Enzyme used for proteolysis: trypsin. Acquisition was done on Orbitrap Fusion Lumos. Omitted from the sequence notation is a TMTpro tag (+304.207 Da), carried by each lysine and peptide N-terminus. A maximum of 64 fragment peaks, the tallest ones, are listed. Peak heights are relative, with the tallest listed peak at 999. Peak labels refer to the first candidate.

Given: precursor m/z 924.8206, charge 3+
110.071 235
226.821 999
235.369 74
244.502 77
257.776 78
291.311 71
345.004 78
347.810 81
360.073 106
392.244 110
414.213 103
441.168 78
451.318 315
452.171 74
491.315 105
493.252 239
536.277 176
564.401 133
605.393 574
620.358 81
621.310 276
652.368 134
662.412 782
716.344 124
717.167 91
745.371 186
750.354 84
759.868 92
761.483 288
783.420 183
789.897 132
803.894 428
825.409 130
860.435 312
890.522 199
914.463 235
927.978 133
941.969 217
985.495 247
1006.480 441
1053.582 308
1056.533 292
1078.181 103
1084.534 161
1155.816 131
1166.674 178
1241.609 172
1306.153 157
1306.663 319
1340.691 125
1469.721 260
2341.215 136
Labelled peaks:
451.32  y1 +K
605.39  y3 +PG
662.41  y4 +G
761.48  y5 +V
890.52  y6 +E
1053.58  y7 +Y
1166.67  y8 +L
652.37  y9²⁺ +H
392.24  b1 +S
491.32  b2 +V
620.36  b3 +E
783.42  b4 +Y
914.46  b5 +M
985.50  b6 +A
1056.53  b7 +A
1241.61  b9 +QG
1340.69  b10 +V
1469.72  b11 +E
803.89  b12²⁺ +H
860.44  b13²⁺ +L
941.97  b14²⁺ +Y
1006.48  b15²⁺ +E
1084.53  b17²⁺ +VG
414.21  int. HLY
110.07  H immonium
Assignment: SVEYMAAQGVEHLYEVGPGK 99%
Theoretical neutral mass: 2771.4449 Da; Error: -1.8 ppm; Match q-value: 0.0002; Observed mass: 2771.440 Da; Order not fixed by the main ion series: Q8-G9, P18-G19